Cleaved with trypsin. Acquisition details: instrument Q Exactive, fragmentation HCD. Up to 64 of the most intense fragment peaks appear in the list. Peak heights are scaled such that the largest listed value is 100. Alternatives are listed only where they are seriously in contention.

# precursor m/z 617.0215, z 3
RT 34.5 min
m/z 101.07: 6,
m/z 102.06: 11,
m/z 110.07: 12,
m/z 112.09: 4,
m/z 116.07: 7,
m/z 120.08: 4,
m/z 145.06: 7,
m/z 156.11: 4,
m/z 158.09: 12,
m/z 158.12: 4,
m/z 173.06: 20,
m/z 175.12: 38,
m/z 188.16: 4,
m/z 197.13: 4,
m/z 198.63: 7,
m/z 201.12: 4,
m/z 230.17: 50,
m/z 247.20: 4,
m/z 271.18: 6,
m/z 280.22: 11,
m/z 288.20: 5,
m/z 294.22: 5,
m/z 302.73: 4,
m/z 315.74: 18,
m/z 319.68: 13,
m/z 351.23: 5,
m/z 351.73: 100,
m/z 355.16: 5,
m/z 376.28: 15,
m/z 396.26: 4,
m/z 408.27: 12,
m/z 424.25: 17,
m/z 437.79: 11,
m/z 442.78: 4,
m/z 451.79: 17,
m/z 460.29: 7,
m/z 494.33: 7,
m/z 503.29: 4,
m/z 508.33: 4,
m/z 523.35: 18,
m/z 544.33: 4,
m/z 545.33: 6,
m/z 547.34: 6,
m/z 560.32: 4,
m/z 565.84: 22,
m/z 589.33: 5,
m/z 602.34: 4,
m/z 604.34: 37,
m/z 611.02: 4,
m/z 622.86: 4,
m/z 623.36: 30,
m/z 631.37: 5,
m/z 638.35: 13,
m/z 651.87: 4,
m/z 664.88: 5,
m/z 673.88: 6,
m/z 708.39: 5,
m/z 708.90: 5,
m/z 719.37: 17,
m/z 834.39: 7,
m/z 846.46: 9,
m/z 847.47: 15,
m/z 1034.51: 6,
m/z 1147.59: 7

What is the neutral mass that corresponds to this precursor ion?
Computed: 1848.043 Da. Method: (m/z − 1.00728) × 3.

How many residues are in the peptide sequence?
Peptide length = 12 residues.

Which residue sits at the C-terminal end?
Residue: arginine (R).

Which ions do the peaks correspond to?
175.12  y1+
288.20  y2+
503.29  y4+
604.34  y5+
719.37  y6+
834.39  y7+
1034.51  y9+
1147.59  y10+
294.22  b1++
351.73  b2++
408.27  b3++
451.79  b4++
508.33  b5++
565.84  b6++
623.36  b7++
673.88  b8++
158.09  y1-NH3+
271.18  y2-NH3+
442.78  b4-H2O++
664.88  b8-H2O++
708.39  b9-H2O++
611.02  precursor-H2O+++
201.12  int(LS)
101.07  imm Q
112.09  imm R-NH3
230.17  intact tag
708.90  b9-H2O++ 13C

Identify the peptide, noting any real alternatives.
(+229.16)-K(+229.16)DLSIDDTSQIR
Estimated probability: 99%

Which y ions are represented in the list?
y1, y2, y4, y5, y6, y7, y9 and y10.

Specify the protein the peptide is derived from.
Titin (Ttn, A2ASS6), residues 13777 to 13788.